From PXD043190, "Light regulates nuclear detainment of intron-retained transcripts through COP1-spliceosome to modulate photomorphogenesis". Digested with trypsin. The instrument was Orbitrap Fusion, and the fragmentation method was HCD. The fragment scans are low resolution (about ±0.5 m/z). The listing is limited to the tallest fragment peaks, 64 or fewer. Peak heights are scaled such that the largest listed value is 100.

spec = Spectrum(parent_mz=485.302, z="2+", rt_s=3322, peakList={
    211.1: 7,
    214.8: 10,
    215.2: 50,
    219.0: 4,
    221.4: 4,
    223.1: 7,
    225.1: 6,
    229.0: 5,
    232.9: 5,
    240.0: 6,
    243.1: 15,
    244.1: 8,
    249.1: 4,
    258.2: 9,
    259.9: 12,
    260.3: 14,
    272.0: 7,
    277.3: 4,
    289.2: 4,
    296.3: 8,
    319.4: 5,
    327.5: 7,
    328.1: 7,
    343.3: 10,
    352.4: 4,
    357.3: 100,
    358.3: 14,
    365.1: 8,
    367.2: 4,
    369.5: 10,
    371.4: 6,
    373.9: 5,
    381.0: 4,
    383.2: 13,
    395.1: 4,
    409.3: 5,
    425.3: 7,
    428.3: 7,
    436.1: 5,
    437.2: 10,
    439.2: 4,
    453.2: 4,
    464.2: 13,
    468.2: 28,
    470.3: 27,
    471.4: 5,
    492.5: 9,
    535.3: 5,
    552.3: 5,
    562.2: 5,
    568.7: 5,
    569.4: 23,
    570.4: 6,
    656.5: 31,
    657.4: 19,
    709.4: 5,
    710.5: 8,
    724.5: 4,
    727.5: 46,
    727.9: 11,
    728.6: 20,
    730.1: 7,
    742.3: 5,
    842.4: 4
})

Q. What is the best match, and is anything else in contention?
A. ELASVIPIK, confident, 99%

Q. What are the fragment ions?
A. {"a2": 215.2, "b2": 243.1, "y2": 260.3, "b3-H2O": 296.3, "y3": 357.3, "y3+i": 358.3, "b4-H2O": 383.2, "y4": 470.3, "y4+i": 471.4, "y5": 569.4, "y5+i": 570.4, "y6": 656.5, "y7": 727.5}

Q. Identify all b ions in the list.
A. b2.